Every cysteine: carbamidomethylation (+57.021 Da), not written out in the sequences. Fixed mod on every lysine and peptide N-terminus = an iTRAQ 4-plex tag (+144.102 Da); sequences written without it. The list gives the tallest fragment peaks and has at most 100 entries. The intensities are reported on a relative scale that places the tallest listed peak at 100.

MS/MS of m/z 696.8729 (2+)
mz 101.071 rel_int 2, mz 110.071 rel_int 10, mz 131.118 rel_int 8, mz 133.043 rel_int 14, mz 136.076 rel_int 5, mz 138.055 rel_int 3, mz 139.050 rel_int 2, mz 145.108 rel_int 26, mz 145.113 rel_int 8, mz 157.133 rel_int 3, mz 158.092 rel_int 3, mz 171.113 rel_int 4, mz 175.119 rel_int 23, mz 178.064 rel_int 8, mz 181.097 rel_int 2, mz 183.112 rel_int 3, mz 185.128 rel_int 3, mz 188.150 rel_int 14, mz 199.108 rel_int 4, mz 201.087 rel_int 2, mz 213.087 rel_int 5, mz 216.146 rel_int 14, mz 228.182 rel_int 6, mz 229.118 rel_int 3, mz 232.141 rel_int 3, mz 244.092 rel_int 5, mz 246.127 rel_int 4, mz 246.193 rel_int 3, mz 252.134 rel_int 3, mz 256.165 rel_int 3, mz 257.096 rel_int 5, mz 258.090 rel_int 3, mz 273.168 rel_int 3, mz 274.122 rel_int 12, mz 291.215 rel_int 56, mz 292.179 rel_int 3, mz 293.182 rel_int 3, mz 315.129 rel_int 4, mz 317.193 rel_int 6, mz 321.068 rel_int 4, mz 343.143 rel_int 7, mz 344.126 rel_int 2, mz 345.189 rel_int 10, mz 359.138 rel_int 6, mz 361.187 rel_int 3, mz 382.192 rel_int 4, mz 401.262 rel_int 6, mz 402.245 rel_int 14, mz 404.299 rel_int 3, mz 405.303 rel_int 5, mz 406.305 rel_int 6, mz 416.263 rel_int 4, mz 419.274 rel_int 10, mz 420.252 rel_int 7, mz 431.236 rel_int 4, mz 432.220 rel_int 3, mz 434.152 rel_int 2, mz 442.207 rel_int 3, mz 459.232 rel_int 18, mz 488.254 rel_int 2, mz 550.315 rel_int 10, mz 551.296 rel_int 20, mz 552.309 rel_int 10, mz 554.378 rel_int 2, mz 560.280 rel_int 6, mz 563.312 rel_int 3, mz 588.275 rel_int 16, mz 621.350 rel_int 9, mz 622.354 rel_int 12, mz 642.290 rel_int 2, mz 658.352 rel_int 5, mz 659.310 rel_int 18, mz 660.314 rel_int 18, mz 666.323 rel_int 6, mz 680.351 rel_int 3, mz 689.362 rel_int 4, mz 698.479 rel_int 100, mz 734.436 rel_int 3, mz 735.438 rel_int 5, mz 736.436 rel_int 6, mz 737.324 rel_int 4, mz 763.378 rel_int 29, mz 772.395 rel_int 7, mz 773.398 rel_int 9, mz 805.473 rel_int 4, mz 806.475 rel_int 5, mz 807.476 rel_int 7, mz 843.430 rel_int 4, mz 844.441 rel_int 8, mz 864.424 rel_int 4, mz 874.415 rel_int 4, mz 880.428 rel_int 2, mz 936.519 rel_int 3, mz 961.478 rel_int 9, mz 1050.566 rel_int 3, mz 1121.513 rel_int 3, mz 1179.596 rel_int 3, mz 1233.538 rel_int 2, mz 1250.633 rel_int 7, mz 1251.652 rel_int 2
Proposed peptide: AENEALAMQK [very strong]
Modified residues: only the fixed ones
Theoretical neutral mass: 1391.7322 Da
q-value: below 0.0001
Source protein: B-cell receptor-associated protein 31 (Bcap31, Q61335)
Position in protein: 204-213
Species: Mus musculus
Precursor neutral mass: 1391.731 Da
Order not shown by the fragments: none
Explained peaks: 291.215 = y1, 419.274 = y2, 550.315 = y3, 621.350 = y4, 734.436 = y5, 805.473 = y6, 216.146 = b1, 345.189 = b2, 459.232 = b3, 588.275 = b4, 659.310 = b5, 772.395 = b6, 843.430 = b7, 401.262 = y2-18, 402.245 = y2-17, 442.207 = b3-17, 642.290 = b5-17, 188.150 = a1, 317.193 = a2, 431.236 = a3, 560.280 = a4, 256.165 = internal ALA, 315.129 = internal NEA, 101.071 = immonium Q, 145.108 = tag ion

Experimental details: Organism of origin: Mus musculus. Sample conditions: material: sperm; itraq mix: Cmtm4 knockout and wild type. Peptides were generated by digestion with trypsin. Tandem mass spectra were obtained on Q Exactive.